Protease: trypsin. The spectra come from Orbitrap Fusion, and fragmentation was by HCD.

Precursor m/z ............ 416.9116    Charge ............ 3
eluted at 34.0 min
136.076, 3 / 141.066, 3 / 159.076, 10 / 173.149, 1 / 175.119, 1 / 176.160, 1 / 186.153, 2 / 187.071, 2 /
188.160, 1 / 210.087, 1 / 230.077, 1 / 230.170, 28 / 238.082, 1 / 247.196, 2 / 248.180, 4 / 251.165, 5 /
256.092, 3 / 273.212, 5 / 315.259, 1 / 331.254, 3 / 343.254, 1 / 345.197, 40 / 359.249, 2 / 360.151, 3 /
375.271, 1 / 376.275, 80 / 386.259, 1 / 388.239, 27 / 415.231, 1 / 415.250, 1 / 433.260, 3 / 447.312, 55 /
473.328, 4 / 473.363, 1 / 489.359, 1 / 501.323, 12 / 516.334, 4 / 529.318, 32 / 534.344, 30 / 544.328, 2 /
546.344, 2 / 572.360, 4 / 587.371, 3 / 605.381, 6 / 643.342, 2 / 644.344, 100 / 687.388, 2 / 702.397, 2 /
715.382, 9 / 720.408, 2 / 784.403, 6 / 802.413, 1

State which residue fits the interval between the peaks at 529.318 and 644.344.
The gap comes to 115.026. The residue that fits is aspartate (D), residue mass 115.027.

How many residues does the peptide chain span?
Peptide length = 8 residues.

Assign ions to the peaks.
141.07 internal AS-H2O | 159.08 internal AS | 187.07 internal DA | 230.17 intact tag | 345.20 b1+ | 359.25 y1-NH3+ | 376.28 y1+ | 388.24 a2+ | 447.31 y2+ | 501.32 a3+ | 516.33 y3-H2O+ | 529.32 b3+ | 534.34 y3+ | 587.37 y4-H2O+ | 605.38 y4+ | 644.34 b4+ | 687.39 a5+ | 702.40 y5-H2O+ | 715.38 b5+ | 720.41 y5+ | 784.40 b6-H2O+ | 802.41 b6+

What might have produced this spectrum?
[+229.1629]-DAIDASAK[+229.1629]
Chance of being right: 0.99
Alternatives: none

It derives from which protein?
RE12410p (Dmel\CG10911, Q7JW48), residues 94 to 101.

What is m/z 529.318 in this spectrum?
The annotation at m/z 529.318 is b3+, which stands for the first 3 residues (DAI), charge 1+.

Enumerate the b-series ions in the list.
b1, b3, b4, b5 and b6.

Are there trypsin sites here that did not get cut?
Missed cleavages: none.